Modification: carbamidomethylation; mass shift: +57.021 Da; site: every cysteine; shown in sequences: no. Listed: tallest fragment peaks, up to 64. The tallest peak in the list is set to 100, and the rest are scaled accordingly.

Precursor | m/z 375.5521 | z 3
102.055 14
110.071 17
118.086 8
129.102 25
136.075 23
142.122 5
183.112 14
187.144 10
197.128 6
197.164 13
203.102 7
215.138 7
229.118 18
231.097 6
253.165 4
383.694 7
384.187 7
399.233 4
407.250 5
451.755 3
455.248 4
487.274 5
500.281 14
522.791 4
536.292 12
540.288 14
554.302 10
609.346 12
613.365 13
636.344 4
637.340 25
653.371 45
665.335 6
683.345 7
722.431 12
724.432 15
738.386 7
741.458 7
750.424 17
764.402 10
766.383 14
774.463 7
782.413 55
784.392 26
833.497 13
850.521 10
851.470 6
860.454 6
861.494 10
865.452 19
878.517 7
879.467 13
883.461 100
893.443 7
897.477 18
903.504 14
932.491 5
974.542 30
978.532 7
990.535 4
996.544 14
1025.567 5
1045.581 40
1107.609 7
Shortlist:
1. KLTEIRHEV 0.99
Modifications: none
Chemical formula: C49H85N15O15
Calculated mass: 1123.6350 Da
Precursor error: -0.4 ppm
Explained intensity: 52%
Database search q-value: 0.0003
Protein match: Zinc finger MYM-type protein 2 (ZMYM2, Q9UBW7)
Neutral mass: 1123.634 Da
Order taken from the database: none
What each peak is: immonium E 102.055; immonium H 110.071; y1 118.086; internal-LT-CO 187.144; internal-LT-H2O 197.128; internal-TE-CO 203.102; internal-LT 215.138; y2-H2O 229.118; internal-TE 231.097; y3 384.187; internal-EIR 399.233; internal-IRH 407.250; b4-NH3 455.248; internal-TEIR 500.281; internal-EIRH 536.292; y4 540.288; y5-NH3 636.344; y5 653.371; b6-NH3 724.432; b6 741.458; y6-H2O 764.402; y6 782.413; a7 850.521; b7-NH3 861.494; y7-H2O 865.452; b7 878.517; y7 883.461; y8-H2O 978.532; b8-NH3 990.535; y8 996.544

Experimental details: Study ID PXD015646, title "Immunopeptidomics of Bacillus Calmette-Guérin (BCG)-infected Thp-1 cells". Sample details: organism: Homo sapiens infected with Mycobacterium bovis BCG; strain: THP-1; material: macrophage-like cells (PMA-differentiated); treatment: infection with BCG-GFP; extract: HLA class I-bound peptides (W6/32 immunoprecipitation); fraction: pooled odd HPLC fractions. Proteolytic digestion was not part of the sample preparation. Run on Orbitrap Fusion Lumos.